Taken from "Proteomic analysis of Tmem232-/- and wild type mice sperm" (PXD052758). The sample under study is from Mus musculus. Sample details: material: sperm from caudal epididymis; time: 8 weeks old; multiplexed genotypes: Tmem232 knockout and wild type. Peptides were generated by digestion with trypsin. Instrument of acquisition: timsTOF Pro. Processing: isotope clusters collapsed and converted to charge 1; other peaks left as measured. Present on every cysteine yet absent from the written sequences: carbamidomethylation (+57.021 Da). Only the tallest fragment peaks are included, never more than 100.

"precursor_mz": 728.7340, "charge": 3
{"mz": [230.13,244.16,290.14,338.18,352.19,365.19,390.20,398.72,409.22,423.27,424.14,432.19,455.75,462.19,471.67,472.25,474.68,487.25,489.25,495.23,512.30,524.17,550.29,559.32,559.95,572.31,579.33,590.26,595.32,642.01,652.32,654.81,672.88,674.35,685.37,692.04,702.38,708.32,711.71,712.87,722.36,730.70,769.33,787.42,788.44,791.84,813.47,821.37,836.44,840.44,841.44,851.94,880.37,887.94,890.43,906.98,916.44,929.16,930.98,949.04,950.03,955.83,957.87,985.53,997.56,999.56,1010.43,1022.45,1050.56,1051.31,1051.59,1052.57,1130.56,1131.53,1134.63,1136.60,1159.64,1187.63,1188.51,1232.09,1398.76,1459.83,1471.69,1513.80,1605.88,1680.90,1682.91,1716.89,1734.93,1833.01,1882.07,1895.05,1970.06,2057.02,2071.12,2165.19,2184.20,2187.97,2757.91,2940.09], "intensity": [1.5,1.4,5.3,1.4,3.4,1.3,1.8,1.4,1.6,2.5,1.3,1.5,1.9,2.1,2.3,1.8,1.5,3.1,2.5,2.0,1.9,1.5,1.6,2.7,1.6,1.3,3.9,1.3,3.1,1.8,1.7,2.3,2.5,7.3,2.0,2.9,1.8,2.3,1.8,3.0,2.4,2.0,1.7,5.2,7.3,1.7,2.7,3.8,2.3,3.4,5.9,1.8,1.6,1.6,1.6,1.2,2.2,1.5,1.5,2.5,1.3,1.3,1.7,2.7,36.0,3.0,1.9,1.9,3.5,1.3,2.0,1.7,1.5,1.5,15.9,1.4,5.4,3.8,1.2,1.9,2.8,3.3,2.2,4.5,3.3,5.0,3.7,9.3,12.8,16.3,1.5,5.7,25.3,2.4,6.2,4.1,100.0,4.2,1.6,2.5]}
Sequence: ITHVQFNPIHPIIIVGDDR (almost certain)
Modifications: none | Molecular formula: C100H158N28O27 | Theoretical neutral mass: 2183.1851 Da | Mass error: -2.3 ppm | Backbone bonds with an ion: 11 of 18 | Protein: Dynein axonemal intermediate chain 1 (Dnai1, Q8C0M8) | Taxon: Mus musculus | Measured neutral mass: 2183.180 Da | Order not fixed by the main ion series: V4-Q5, F6-N7, P8-I9, P11-I12, I14-V15, G16-D17, D18-R19
Fragment ions: 290.14 is y2, 338.18 is internal-THV, 352.19 is b3, 365.19 is internal-HVQ, 462.19 is y4, 472.25 is internal-FNPI, 579.33 is b5, 672.88 is y12^2+, 674.35 is y6, 787.42 is y7, 840.44 is b7, 985.53 is y17^2+, 997.56 is y9, 1050.56 is b9, 1134.63 is y10, 1159.64 is a10, 1187.63 is b10, 1605.88 is y14, 1716.89 is y15-NH3, 1833.01 is y16, 1895.05 is b17, 1970.06 is y17, 2071.12 is y18, 2184.20 is precursor